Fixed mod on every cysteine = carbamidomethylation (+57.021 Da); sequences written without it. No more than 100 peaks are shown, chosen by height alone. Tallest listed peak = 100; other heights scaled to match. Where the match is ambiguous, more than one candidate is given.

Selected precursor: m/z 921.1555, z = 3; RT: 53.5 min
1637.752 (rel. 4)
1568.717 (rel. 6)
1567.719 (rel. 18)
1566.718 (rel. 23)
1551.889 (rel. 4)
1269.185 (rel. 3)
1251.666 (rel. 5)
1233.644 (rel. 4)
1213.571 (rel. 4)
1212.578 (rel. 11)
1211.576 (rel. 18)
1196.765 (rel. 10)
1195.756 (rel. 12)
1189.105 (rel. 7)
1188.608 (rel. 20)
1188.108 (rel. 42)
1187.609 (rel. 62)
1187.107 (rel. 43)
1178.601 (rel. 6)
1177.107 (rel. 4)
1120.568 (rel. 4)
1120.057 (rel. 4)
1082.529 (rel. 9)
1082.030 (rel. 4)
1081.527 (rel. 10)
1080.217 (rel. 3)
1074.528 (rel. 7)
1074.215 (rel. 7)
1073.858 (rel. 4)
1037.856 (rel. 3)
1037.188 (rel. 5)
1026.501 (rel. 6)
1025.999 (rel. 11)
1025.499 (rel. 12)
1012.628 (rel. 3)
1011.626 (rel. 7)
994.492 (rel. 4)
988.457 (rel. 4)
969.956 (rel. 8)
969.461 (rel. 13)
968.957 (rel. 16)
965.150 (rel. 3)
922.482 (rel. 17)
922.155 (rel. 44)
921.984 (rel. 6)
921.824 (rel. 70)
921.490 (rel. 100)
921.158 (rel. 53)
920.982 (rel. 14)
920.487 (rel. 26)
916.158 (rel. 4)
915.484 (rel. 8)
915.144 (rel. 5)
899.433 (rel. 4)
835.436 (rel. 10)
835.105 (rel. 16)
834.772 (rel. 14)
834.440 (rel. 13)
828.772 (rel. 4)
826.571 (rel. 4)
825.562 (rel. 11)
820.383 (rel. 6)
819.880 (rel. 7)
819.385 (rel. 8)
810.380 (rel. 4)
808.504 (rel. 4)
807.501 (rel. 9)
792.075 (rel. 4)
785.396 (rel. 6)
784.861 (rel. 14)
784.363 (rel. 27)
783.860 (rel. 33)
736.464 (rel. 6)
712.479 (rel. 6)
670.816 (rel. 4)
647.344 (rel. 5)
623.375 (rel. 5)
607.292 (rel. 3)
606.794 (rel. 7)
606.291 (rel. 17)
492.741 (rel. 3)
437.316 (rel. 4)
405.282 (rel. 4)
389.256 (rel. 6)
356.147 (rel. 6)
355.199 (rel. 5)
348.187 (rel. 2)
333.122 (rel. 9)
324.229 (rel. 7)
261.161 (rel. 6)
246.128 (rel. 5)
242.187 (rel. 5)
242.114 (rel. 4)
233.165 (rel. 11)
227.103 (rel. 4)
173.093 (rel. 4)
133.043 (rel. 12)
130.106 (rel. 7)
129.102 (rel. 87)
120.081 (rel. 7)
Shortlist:
1) FLKPLLIGELAPEEPSQDHGKN[+0.9840]SKI	55%
2) FLKPLLIGELAPEEPSQ[+0.9840]DHGKNSKI	35%
Protein: Acyl-CoA 6-desaturase (FADS2, O95864)
Protein positions: 85-109
Observed mass: 2760.445 Da
Assignments for the leading candidate:
  120.08 immonium F
  233.17 a2
  242.19 y2-18
  261.16 b2
  389.26 b3
  606.29 y11^2
  606.79 y11^2 isotope
  607.29 y11^2 2nd isotope
  623.38 int(PLLIGE)
  670.82 y12^2
  712.48 b6
  783.86 y14^2
  784.36 y14^2 isotope
  784.86 y14^2 2nd isotope
  810.38 y15-18^2
  819.39 y15^2
  819.88 y15^2 isotope
  820.38 y15^2 2nd isotope
  825.56 b7
  826.57 b7 isotope
  834.44 y23^3
  834.77 y23^3 isotope
  835.11 y23^3 2nd isotope
  835.44 y23^3 3rd isotope
  899.43 y8
  915.14 p-18^3
  915.48 p-18^3 isotope
  921.16 p^3
  921.49 p^3 isotope
  921.82 p^3 2nd isotope
  922.16 p^3 3rd isotope
  968.96 y18^2
  969.46 y18^2 isotope
  969.96 y18^2 2nd isotope
  1011.63 b9
  1012.63 b9 isotope
  1025.50 y19^2
  1026.00 y19^2 isotope
  1026.50 y19^2 2nd isotope
  1178.60 y22-17^2
  1187.11 y22^2
  1187.61 y22^2 isotope
  1188.11 y22^2 2nd isotope
  1188.61 y22^2 3rd isotope
  1195.76 b11
  1196.77 b11 isotope
  1211.58 y11
  1212.58 y11 isotope
  1213.57 y11 2nd isotope
  1251.67 b23^2
  1566.72 y14
  1567.72 y14 isotope
  1568.72 y14 2nd isotope
  1637.75 y15

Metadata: The origin of the sample is Homo sapiens. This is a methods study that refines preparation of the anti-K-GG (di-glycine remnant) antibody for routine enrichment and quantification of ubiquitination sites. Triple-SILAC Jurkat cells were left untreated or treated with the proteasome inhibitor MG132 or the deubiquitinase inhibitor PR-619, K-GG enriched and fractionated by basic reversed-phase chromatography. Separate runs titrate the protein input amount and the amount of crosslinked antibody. Conditions of this sample: strain: Jurkat; extract: K-GG peptide immunoprecipitation; method: SILAC triple labelling (light/medium/heavy), basic reversed-phase fractionation; fraction: basic reversed-phase fraction 2. Fragmentation technique: HCD.